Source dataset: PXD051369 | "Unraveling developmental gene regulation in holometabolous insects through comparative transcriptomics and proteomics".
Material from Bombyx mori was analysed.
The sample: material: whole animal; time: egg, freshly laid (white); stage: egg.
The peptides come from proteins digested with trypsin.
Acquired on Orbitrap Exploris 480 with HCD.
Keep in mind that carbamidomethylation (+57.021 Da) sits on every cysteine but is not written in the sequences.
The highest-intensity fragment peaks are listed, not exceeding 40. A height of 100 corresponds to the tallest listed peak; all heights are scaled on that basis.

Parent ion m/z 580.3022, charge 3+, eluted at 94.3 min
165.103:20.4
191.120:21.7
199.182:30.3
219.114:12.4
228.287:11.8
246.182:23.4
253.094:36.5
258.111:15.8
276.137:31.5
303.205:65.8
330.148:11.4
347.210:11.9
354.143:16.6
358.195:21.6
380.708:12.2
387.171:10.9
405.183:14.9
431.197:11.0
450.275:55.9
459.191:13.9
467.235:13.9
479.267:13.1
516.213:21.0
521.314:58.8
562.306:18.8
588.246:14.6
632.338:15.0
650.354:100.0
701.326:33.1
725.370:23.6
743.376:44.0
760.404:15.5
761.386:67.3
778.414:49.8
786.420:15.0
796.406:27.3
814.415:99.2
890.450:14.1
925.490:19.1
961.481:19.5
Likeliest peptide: LLDHTYAFQEAFGVK
P(correct): 99%
Alternative assignments: none
Molecular formula: C82H119N19O23 | Theoretical neutral mass: 1737.8726 Da | Precursor mass error: +7.0 ppm | Matched intensity: 80% | Bond coverage: 9 of 14 | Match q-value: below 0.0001 | Protein match: Serpin-32 (C0J8I1) | Organism: Bombyx mori | Order taken from the database: L1-H4, T5-Y6, V14-K15
What each peak is: 191.120 is internal AF-CO, 199.182 is a2, 219.114 is internal AF, 246.182 is y2, 253.094 is internal DH, 258.111 is internal QE, 276.137 is internal FQ, 303.205 is y3, 354.143 is internal DHT, 380.708 is y7-H2O(2+), 450.275 is y4, 479.267 is b4, 521.314 is y5, 562.306 is b5-H2O, 632.338 is y6-H2O, 650.354 is y6, 725.370 is b6-H2O, 743.376 is b6, 760.404 is y7-H2O, 761.386 is y7-NH3, 778.414 is y7, 786.420 is a7, 796.406 is b7-H2O, 814.415 is b7, 925.490 is y8, 961.481 is b8